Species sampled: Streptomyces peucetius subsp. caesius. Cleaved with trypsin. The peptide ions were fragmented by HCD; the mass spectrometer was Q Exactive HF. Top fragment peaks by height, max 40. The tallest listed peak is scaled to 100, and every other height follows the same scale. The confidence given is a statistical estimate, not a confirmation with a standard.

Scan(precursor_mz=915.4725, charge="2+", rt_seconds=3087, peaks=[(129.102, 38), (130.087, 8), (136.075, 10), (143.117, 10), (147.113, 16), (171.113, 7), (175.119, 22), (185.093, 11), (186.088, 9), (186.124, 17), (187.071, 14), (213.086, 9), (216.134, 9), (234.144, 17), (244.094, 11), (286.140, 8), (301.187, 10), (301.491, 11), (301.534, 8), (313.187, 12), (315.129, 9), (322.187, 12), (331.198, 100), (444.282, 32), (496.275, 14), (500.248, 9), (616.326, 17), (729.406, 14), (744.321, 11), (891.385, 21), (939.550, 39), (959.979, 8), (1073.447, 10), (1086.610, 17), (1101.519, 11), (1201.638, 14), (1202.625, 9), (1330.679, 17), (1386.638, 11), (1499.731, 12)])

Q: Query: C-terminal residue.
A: K, lysine.

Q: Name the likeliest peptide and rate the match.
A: {"GAGEGKEDFPILGDLPSK": 0.99}

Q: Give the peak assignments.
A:
y1 147.11
y2 234.14
y3 331.20
y4 444.28
y6 616.33
y7 729.41
y9 939.55
y10 1086.61
y11 1201.64
y12 1330.68
b3 186.09
b4 315.13
b6 500.25
b8 744.32
b9 891.39
b11 1101.52
b14 1386.64
b15 1499.73
y1-18 129.10
y1-17 130.09
y2-18 216.13
y3-18 313.19
int LG-28 143.12
int LG 171.11
int PS 185.09
int GK 186.12
int GE 187.07
int GEG 244.09
int LGD 286.14
int PILGD 496.28

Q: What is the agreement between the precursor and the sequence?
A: Theory gives m/z 915.4676; the error is then +5.3 ppm.

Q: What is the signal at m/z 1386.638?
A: What appears at m/z 1386.638 is b14, namely the first 14 residues (GAGEGKEDFPILGD), charge 1+.

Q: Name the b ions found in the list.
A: b3, b4, b6, b8, b9, b11, b14 and b15.